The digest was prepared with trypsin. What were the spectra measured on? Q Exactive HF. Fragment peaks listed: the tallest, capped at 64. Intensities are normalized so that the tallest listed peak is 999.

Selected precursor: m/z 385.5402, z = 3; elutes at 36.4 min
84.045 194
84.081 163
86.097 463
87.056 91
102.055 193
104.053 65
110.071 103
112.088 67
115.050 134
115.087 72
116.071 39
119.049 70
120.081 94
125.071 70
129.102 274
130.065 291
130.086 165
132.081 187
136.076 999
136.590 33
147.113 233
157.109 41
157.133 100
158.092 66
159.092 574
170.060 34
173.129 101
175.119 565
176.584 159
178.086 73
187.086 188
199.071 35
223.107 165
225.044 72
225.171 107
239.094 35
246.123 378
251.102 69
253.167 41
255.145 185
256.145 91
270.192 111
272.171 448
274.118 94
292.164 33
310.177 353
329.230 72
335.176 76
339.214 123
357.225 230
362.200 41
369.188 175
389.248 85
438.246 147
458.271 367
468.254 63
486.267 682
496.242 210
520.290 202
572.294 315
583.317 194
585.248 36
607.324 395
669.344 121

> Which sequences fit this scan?
* RLSEPWNPR	very high

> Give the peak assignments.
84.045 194 immonium E-H2O
84.081 163 n/a
86.097 463 immonium L/I
87.056 91 immonium N
102.055 193 immonium E
104.053 65 n/a
110.071 103 n/a
112.088 67 immonium R-NH3
115.050 134 n/a
115.087 72 n/a
116.071 39 n/a
119.049 70 n/a
120.081 94 n/a
125.071 70 n/a
129.102 274 n/a
130.065 291 n/a
130.086 165 n/a
132.081 187 n/a
136.076 999 n/a
136.590 33 y2²⁺
147.113 233 n/a
157.109 41 y1-H2O
157.133 100 n/a
158.092 66 y1-NH3
159.092 574 immonium W
170.060 34 n/a
173.129 101 n/a
175.119 565 y1
176.584 159 n/a
178.086 73 n/a
187.086 188 n/a
199.071 35 n/a
223.107 165 n/a
225.044 72 n/a
225.171 107 n/a
239.094 35 n/a
246.123 378 n/a
251.102 69 n/a
253.167 41 b2-NH3
255.145 185 y2-NH3
256.145 91 n/a
270.192 111 b2
272.171 448 y2
274.118 94 n/a
292.164 33 b5²⁺
310.177 353 n/a
329.230 72 a3
335.176 76 y5²⁺
339.214 123 b3-H2O
357.225 230 b3
362.200 41 n/a
369.188 175 y3-NH3
389.248 85 n/a
438.246 147 n/a
458.271 367 a4
468.254 63 b4-H2O
486.267 682 b4
496.242 210 n/a
520.290 202 n/a
572.294 315 y4
583.317 194 b5
585.248 36 n/a
607.324 395 n/a
669.344 121 y5

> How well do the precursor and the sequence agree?
The error is -0.4 ppm relative to the theoretical m/z of 385.5404.

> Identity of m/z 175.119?
The peak at m/z 175.119 is assigned to y1, which represents the last residue (R), charge 1+.

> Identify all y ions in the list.
y1, y2, y4 and y5.